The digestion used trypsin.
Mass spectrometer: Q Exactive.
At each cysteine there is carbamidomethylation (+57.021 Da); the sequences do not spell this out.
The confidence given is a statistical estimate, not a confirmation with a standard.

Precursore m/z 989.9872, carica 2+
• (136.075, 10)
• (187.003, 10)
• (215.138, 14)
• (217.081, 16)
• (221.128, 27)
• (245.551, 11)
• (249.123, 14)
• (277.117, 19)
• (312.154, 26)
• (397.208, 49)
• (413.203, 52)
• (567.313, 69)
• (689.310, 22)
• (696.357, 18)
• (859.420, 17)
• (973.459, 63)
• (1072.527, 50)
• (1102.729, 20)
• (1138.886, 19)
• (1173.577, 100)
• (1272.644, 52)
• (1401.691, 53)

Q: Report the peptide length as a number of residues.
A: It has 17 residues.

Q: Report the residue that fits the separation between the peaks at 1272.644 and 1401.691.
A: Measured gap 129.047 versus residue mass 129.043: a match to glutamate (E).

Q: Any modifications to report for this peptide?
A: No, none.

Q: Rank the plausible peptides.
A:
1. DTITFEVTVNYEGISYK, confident

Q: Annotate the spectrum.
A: y3 at 397.208 | y5 at 567.313 | y6 at 696.357 | y7 at 859.420 | y8 at 973.459 | y9 at 1072.527 | y10 at 1173.577 | y11 at 1272.644 | y12 at 1401.691 | b2 at 217.081 | b3-H2O at 312.154 | b4-H2O at 413.203 | b6-H2O at 689.310 | internal-TI at 215.138 | internal-TF-CO at 221.128 | internal-TF at 249.123 | internal-FE at 277.117 | Y immonium at 136.075

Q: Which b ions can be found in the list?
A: b2.

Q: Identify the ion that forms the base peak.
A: For m/z 1173.577, the assignment is y10: the last 10 residues (TVNYEGISYK), charge 1+.

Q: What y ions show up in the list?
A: y3, y5, y6, y7, y8, y9, y10, y11 and y12.

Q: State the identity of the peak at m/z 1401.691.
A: The peak at m/z 1401.691 comes from y12, that is, the last 12 residues (EVTVNYEGISYK), charge 1+.